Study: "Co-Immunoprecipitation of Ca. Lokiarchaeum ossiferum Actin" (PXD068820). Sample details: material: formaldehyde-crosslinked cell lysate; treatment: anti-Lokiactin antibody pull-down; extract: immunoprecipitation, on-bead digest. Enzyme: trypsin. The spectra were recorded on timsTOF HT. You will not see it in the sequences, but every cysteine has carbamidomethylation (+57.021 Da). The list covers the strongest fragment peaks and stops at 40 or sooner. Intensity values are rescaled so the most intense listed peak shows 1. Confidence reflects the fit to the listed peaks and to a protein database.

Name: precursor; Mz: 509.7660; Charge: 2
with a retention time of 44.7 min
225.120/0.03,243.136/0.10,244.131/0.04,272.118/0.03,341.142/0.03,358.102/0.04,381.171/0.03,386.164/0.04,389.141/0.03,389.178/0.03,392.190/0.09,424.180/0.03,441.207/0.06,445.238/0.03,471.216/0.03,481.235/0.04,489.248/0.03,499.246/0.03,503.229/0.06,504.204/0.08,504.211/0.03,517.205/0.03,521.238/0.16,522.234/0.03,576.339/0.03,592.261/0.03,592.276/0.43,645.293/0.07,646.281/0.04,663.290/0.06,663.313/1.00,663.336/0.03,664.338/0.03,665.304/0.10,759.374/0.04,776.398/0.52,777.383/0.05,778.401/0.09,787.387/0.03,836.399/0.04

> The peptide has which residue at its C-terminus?
Lysine [K].

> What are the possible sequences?
* (ac)-SLLAAENMK, 99%

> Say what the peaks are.
225.12 [b(2)-H2O]; 243.14 [b(2)]; 386.16 [int. AAEN]; 392.19 [y(3)]; 445.24 [y(8)++]; 503.23 [y(4)-H2O]; 504.21 [y(4)-NH3]; 521.24 [y(4)]; 592.28 [y(5)]; 645.29 [y(6)-H2O]; 646.28 [y(6)-NH3]; 663.31 [y(6)]; 759.37 [y(7)-NH3]; 776.40 [y(7)]

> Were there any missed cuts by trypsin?
No missed sites.

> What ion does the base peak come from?
m/z 663.313 is y(6): the last 6 residues (AAENMK), charge 1+.

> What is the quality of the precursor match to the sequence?
From the calculated m/z, 509.7655, an error of +0.9 ppm follows.

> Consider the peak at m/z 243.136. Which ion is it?
The m/z 243.136 peak is b(2), meaning the first 2 residues (SL), charge 1+.